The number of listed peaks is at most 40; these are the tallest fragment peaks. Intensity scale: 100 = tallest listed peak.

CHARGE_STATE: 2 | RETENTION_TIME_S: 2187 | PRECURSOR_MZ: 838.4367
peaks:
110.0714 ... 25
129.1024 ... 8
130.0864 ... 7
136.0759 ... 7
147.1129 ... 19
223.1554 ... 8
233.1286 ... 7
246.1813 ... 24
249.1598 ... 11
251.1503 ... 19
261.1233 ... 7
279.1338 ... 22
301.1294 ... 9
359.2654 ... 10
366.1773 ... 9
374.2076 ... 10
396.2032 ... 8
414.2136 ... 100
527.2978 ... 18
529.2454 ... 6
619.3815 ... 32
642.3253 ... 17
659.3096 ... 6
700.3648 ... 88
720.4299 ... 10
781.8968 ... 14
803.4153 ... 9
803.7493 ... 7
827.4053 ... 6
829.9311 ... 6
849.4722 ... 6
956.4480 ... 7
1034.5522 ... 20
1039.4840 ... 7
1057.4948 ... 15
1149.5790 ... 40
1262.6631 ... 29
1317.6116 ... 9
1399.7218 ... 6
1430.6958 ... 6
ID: IYHLDGQETPYLVK (0.99)
Modifications: none | Precursor mass error: -1.7 ppm | Bond coverage: 11 of 13 | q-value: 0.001 | Species: Homo sapiens | Residues the ladder does not order: G6-Q7, P10-Y11
Ion assignments: 147.11 (y_1) | 246.18 (y_2) | 359.27 (y_3) | 619.38 (y_5) | 720.43 (y_6) | 849.47 (y_7) | 1034.55 (y_9) | 1149.58 (y_10) | 1262.66 (y_11) | 1399.72 (y_12) | 700.36 (y_12²⁺) | 781.90 (y_13²⁺) | 414.21 (b_3) | 527.30 (b_4) | 642.33 (b_5) | 827.41 (b_7) | 956.45 (b_8) | 1057.49 (b_9) | 1317.61 (b_11) | 659.31 (b_11²⁺) | 1430.70 (b_12) | 129.10 (y_1-H2O) | 130.09 (y_1-NH3) | 396.20 (b_3-H2O) | 1039.48 (b_9-H2O) | 249.16 (a_2) | 829.93 (prec-NH3²⁺) | 223.16 (int(HL-CO)) | 233.13 (int(PY-CO)) | 251.15 (int(HL)) | 261.12 (int(PY)) | 301.13 (int(YH)) | 366.18 (int(HLD)) | 374.21 (int(PYL)) | 110.07 (H immonium) | 136.08 (Y immonium)

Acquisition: The biological material was derived from Homo sapiens. Experimental condition: strain: HEK293; material: immunoprecipitated FLAG-DVL3 gel band from cells; genotype: FLAG-DVL3 overexpression; extract: in-gel trypsin/chymotrypsin digest, unenriched; method: nanoLC-MS/MS DDA HCD, 65 min gradient. The enzyme used for digestion was trypsin. Fragmentation used: HCD.